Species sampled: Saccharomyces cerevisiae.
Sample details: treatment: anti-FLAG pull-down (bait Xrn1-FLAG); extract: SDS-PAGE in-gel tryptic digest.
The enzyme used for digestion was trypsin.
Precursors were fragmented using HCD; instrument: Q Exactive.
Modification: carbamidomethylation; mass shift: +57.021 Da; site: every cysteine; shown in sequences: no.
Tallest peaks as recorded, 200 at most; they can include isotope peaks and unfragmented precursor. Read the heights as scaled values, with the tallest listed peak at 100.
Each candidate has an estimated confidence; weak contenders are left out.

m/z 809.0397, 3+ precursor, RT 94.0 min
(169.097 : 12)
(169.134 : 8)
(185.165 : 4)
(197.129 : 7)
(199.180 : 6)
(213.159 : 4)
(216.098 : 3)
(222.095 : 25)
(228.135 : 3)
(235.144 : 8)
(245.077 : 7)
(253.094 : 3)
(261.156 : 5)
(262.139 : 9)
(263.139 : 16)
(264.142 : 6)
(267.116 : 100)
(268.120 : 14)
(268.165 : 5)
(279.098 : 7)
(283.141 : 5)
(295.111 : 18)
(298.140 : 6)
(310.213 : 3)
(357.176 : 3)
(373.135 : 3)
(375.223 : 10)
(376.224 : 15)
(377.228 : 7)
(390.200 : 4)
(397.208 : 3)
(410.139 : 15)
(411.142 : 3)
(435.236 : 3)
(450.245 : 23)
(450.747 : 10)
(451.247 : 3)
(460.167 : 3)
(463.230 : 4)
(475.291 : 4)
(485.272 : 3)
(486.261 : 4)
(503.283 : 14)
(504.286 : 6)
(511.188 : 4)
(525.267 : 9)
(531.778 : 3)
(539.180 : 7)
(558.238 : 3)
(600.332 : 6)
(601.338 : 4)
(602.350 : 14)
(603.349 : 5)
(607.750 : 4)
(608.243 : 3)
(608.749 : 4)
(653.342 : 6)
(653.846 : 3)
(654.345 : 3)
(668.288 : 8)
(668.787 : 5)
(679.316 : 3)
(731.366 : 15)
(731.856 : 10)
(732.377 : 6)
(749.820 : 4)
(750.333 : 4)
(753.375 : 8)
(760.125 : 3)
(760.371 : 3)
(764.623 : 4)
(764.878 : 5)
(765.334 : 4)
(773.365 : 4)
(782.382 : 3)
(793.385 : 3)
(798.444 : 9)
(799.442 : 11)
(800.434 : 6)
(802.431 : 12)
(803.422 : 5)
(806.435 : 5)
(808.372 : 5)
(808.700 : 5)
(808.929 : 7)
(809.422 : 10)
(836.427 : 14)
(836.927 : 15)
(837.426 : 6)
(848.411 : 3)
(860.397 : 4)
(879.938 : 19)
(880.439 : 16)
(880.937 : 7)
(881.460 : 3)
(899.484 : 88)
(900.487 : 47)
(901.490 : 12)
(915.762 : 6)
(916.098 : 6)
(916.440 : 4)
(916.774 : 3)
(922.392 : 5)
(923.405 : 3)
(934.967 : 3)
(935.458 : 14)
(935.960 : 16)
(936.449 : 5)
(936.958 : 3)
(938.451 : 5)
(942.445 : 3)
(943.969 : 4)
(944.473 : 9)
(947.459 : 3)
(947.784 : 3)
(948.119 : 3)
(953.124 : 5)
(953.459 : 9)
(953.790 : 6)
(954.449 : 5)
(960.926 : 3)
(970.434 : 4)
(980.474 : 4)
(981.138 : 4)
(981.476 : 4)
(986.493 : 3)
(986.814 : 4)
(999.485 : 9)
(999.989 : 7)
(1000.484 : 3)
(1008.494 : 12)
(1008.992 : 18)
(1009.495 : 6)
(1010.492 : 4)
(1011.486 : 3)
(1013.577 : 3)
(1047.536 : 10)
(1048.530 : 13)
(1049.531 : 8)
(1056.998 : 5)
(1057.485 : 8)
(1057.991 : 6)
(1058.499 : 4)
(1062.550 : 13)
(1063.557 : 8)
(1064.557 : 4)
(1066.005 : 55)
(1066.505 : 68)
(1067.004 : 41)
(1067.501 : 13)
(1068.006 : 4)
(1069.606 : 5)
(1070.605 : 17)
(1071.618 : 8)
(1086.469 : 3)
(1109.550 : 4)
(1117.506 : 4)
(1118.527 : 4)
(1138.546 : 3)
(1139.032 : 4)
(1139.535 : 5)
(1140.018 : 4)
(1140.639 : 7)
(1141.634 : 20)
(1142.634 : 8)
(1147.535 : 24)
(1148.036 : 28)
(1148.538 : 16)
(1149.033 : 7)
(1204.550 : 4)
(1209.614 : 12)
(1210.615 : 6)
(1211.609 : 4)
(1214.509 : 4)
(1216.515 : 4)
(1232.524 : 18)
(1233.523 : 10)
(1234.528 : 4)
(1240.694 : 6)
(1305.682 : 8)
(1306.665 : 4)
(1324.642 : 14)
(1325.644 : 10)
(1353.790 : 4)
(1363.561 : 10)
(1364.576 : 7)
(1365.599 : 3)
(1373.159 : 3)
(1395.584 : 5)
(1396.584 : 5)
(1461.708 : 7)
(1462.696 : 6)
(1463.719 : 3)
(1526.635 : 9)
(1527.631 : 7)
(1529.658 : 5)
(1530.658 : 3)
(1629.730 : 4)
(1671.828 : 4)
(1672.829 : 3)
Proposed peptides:
  MYDEQSPIHDFYPAEVQLDK: secure, 99%
Molecular formula: C109H157N25O36S
Monoisotopic mass: 2424.0944 Da
Precursor mass error: +1.2 ppm
Bond coverage: 16 of 19
Precursor neutral mass: 2424.097 Da
Ions assigned:
169.10	PA internal
216.10	QS internal
228.14	VQ internal
245.08	DE internal
253.09	HD internal
262.14	y2
267.12	a2
268.12	a2 isotope
279.10	YD internal
295.11	b2
298.14	PAE internal
357.18	EVQ internal
373.14	DEQ internal
375.22	y3
397.21	PAEV internal
410.14	b3
411.14	b3 isotope
435.24	SPIH internal
450.25	y8^2+
450.75	y8^2+ isotope
451.25	y8^2+ 2nd isotope
460.17	DEQS internal
463.23	PIHD internal
485.27	y4-H2O
486.26	y4-NH3
503.28	y4
504.29	y4 isotope
511.19	a4
525.27	PAEVQ internal
531.78	y9^2+
539.18	b4
602.35	y5
603.35	y5 isotope
773.37	PIHDFY internal
802.43	y7
836.43	y14^2+
836.93	y14^2+ isotope
837.43	y14^2+ 2nd isotope
879.94	y15^2+
880.44	y15^2+ isotope
880.94	y15^2+ 2nd isotope
899.48	y8
900.49	y8 isotope
901.49	y8 2nd isotope
934.97	y16-H2O^2+
935.46	y16-NH3^2+
935.96	y16-NH3^2+ isotope
943.97	y16^2+
944.47	y16^2+ isotope
999.49	y17-H2O^2+
999.99	y17-H2O^2+ isotope
1000.48	y17-H2O^2+ 2nd isotope
1008.49	y17^2+
1008.99	y17^2+ isotope
1009.50	y17^2+ 2nd isotope
1057.00	y18-H2O^2+
1057.49	y18-NH3^2+
1057.99	y18-NH3^2+ isotope
1058.50	y18-NH3^2+ 2nd isotope
1062.55	y9
1063.56	y9 isotope
1064.56	y9 2nd isotope
1066.01	y18^2+
1066.51	y18^2+ isotope
1067.00	y18^2+ 2nd isotope
1067.50	y18^2+ 3rd isotope
1139.03	y19-NH3^2+
1139.54	y19-NH3^2+ isotope
1147.54	y19^2+
1148.04	y19^2+ isotope
1148.54	y19^2+ 2nd isotope
1149.03	y19^2+ 3rd isotope
1209.61	y10
1210.62	y10 isotope
1211.61	y10 2nd isotope
1324.64	y11
1325.64	y11 isotope
1363.56	b11
1364.58	b11 isotope
1461.71	y12
1526.64	b12
1527.63	b12 isotope
1671.83	y14
1672.83	y14 isotope